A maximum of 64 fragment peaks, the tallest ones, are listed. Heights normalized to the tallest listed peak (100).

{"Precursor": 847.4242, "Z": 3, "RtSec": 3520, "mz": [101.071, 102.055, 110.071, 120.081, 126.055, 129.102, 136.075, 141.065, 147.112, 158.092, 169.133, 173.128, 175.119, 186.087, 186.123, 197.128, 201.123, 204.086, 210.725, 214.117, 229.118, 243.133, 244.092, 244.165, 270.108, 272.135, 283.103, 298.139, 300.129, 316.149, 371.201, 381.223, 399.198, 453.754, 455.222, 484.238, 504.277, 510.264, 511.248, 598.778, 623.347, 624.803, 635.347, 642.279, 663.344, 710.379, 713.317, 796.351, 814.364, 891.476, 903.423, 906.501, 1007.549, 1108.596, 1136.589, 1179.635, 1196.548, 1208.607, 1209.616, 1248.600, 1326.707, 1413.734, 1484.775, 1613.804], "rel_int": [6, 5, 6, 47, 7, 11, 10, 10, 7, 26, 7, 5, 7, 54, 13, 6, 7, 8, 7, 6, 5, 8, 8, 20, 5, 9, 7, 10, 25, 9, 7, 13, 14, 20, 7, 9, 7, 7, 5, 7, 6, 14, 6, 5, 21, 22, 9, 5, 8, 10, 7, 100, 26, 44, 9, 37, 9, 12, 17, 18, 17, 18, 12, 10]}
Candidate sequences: {"NANVDQATLEASFATTPVSLEHPK": "almost certain"}
Theoretical neutral mass: 2539.2554 Da | Cleavages seen: 20 of 23 | Protein: arginine--tRNA ligase (LOC116289578, A0A6P8HB84) | Location: 610-633 | Neutral mass: 2539.251 Da | Residues whose order the peaks leave open: N1-A2, D5-Q6, P17-V18
Assigned peaks: imm Q 101.071; imm E 102.055; imm H 110.071; imm F 120.081; y1-H2O 129.102; y1 147.112; a2 158.092; int PV-CO 169.133; int SL-CO 173.128; b2 186.087; int NV-CO 186.123; int PV 197.128; int SL 201.123; int NV 214.117; int LE 243.133; int DQ 244.092; y2 244.165; a3 272.135; b3-NH3 283.103; b3 300.129; a4 371.201; y3 381.223; b4 399.198; y8^2 453.754; y9^2 504.277; y4 510.264; y5 623.347; b6 642.279; int PVSLEH 663.344; y6 710.379; b7 713.317; b8-H2O 796.351; b8 814.364; y8 906.501; y9 1007.549; y10 1108.596; y11 1179.635; b12-H2O 1196.548; y12 1326.707; y13 1413.734; y14 1484.775; y15 1613.804

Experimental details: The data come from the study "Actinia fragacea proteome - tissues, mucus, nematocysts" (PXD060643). The specimen is from Actinia fragacea. Experimental condition: material: nematocysts; extract: SDT buffer protein extract, trypsin digest. Proteins were cut into peptides with trypsin. Acquisition was done on Q Exactive HF.